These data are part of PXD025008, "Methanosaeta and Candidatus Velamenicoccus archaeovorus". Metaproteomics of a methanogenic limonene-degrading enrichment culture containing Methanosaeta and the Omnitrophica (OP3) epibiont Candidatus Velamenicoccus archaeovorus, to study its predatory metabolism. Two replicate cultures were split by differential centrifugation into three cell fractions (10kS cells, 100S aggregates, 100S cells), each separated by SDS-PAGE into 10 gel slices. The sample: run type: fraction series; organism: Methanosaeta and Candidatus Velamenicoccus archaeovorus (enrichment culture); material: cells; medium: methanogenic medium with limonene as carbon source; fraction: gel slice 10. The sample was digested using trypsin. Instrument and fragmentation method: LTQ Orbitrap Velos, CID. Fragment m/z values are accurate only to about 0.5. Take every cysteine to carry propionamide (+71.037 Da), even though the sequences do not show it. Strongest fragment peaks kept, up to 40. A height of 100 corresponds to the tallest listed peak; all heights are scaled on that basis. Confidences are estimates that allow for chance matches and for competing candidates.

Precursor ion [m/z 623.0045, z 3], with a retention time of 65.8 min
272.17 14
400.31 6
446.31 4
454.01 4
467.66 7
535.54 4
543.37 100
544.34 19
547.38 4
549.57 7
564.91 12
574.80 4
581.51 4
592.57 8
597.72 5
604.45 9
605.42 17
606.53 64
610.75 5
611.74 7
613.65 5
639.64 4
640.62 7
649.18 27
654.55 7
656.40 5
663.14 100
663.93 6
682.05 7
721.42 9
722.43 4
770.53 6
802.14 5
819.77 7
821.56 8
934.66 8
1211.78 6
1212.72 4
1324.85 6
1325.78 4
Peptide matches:
#1 IWVHWVIYNIPAEAR, probability 99%
PTMs: none; Molecular formula: C91H131N23O20; Calculated mass: 1865.9941 Da; Mass error: -1.3 ppm; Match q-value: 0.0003
Annotated peaks:
446.31 → y4+
543.37 → y5+
656.40 → y6+
770.53 → y7+
821.56 → b6+
934.66 → b7+
549.57 → b8++
1211.78 → b9+
606.53 → b9++
1324.85 → b10+
663.14 → b10++
272.17 → y5++ or a2+
544.34 → y5+ isotope
1212.72 → b9+ isotope
1325.78 → b10+ isotope